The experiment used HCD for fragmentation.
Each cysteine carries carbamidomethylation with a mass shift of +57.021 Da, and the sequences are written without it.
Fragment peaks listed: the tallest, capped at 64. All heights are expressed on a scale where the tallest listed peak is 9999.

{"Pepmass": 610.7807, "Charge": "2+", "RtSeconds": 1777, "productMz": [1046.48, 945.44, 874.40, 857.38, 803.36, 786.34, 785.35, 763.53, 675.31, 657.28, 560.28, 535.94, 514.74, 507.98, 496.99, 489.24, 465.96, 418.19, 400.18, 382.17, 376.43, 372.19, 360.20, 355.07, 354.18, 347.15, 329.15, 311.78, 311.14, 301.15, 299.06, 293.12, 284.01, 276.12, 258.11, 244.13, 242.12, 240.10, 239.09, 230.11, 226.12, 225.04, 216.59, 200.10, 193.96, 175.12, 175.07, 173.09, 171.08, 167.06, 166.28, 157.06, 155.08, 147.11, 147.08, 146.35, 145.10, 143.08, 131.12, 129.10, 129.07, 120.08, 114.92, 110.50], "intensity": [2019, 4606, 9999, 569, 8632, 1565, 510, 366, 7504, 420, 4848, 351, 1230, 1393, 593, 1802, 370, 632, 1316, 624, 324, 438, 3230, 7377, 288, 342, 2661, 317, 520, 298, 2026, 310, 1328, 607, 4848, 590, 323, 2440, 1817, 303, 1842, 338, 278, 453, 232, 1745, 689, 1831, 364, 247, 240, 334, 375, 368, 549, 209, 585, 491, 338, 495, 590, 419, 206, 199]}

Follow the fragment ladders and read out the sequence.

The neutral mass is 1219.547 Da for the 2+ precursor at m/z 610.7807.

y series read C-terminus first; origin at water plus a proton (19.018):
y1 175.12: +156.10 = R
y3 360.20: +185.08 = a gap that fits A + N, or G + Q (order open)
y4 489.24: +129.04 = perhaps E
y5 560.28: +71.04 = A
y6 675.31: +115.03 = D
y7 803.36: +128.05 = Q
y8 874.40: +71.04 = A
y9 945.44: +71.04 = A
y10 1046.48: +101.04 = T
Delta (MH+ - last y): 174.07 = perhaps S + S

For the b series, read from the N-terminus and start from a proton (1.007):
b2 175.07: +174.06 = perhaps S + S
b3 276.12: +101.05 = T
b5 418.19: +142.07 = perhaps A + A

Putting the steps together: [174.06]TAAQDA[129.04][185.08]R. This is not a full sequence.

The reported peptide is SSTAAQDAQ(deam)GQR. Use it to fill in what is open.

Gap 174.06 -> SS (174.064)
Gap 129.04 -> Q(deam) (129.043)
Gap 185.08 -> GQ (185.080)
Its calculated mass is 1219.543 Da, and the precursor gives 1219.547.

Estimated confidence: 98%
Marked peaks:
175.12 y1
360.20 y3
489.24 y4
560.28 y5
675.31 y6
803.36 y7
874.40 y8
945.44 y9
1046.48 y10
175.07 b2
276.12 b3
418.19 b5
785.35 y7-H2O
786.34 y7-NH3
857.38 y8-NH3
514.74 y10-H2O^2
157.06 b2-H2O
258.11 b3-H2O
329.15 b4-H2O
400.18 b5-H2O
147.08 a2
143.08 int(AA)
145.10 int(TA-CO)
155.08 int(TA-H2O)
173.09 int(TA)
200.10 int(AQ)
226.12 int(TAA-H2O)
244.13 int(TAA)
372.19 int(TAAQ)